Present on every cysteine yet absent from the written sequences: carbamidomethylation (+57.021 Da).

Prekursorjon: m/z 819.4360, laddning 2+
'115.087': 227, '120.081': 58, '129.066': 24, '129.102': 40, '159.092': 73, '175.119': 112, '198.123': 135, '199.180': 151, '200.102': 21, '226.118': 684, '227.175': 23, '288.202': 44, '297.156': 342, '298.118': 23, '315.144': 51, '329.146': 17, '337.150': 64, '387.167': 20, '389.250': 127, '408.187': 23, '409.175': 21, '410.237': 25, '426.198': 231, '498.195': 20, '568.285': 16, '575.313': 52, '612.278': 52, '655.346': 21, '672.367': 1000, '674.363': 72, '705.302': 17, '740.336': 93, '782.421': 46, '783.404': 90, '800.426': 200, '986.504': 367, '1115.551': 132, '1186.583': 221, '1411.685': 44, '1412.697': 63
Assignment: ILPQAEWQPGETLR
Posterior probability: 0.99
Lower-ranked matches: none found
Elemental formula: C74H116N20O22 | Calculated mass: 1636.8573 Da | Precursor error: +0.1 ppm | Bond coverage: 10 of 13 | From protein: Large ribosomal subunit protein mL46 (MRPL46, Q9H2W6) | Residues: 172-185 | Residues whose order the peaks leave open: P3-Q4, G10-E11
Peak annotations:
'115.087': 227 <n/a>, '120.081': 58 <n/a>, '129.066': 24 <n/a>, '129.102': 40 <n/a>, '159.092': 73 <Imm-W>, '175.119': 112 <y(1)>, '198.123': 135 <internal PQ-CO>, '199.180': 151 <a(2)>, '200.102': 21 <internal QA>, '226.118': 684 <internal PQ>, '227.175': 23 <b(2)>, '288.202': 44 <y(2)>, '297.156': 342 <internal PQA>, '298.118': 23 <n/a>, '315.144': 51 <internal WQ>, '329.146': 17 <internal QAE>, '337.150': 64 <n/a>, '387.167': 20 <internal AEW>, '389.250': 127 <y(3)>, '408.187': 23 <n/a>, '409.175': 21 <n/a>, '410.237': 25 <internal LPQA>, '426.198': 231 <internal PQAE>, '498.195': 20 <n/a>, '568.285': 16 <n/a>, '575.313': 52 <y(5)>, '612.278': 52 <internal PQAEW>, '655.346': 21 <y(6)-NH3>, '672.367': 1000 <y(6)>, '674.363': 72 <n/a>, '705.302': 17 <n/a>, '740.336': 93 <internal PQAEWQ>, '782.421': 46 <y(7)-H2O>, '783.404': 90 <y(7)-NH3>, '800.426': 200 <y(7)>, '986.504': 367 <y(8)>, '1115.551': 132 <y(9)>, '1186.583': 221 <y(10)>, '1411.685': 44 <y(12)>, '1412.697': 63 <y(12) isotope>

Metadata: The sample was taken from Homo sapiens. The experiment used HCD for fragmentation.